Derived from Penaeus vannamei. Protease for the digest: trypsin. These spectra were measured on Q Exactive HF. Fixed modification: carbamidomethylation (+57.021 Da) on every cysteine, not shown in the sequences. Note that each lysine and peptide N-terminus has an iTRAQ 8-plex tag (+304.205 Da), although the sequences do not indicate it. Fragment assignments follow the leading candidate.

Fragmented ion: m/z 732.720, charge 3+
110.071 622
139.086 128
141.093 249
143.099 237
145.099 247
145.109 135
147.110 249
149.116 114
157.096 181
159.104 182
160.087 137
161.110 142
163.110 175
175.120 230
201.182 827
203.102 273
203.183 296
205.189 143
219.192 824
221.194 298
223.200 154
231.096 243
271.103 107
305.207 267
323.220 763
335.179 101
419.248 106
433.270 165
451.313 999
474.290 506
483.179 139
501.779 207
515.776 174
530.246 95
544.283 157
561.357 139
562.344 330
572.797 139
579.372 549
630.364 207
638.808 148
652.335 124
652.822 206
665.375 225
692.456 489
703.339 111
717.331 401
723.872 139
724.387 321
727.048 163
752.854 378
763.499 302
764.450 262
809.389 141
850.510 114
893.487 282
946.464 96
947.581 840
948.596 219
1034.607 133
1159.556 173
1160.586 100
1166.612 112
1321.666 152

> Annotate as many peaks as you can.
451.313: y1 +K
579.372: y2 +Q
692.456: y3 +L
763.499: y4 +A
1166.612: y8
652.335: y9²⁺ +H
665.375: b4
764.450: b5 +V
893.487: b6 +E
515.776: b7²⁺ +H
544.283: b8²⁺ +G
572.797: b9²⁺ +G
652.822: b10²⁺ +C
717.331: b11²⁺ +E
752.854: b12²⁺ +A
809.389: b13²⁺ +L
562.344: y2-NH3
727.048: prec-NH3³⁺
110.071: imm. H

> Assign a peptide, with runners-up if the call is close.
SSSVVEHGGCEALQK [very high]

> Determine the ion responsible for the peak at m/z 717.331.
That's b11²⁺ at m/z 717.331, in other words the first 11 residues (SSSVVEHGGCE), charge 2+.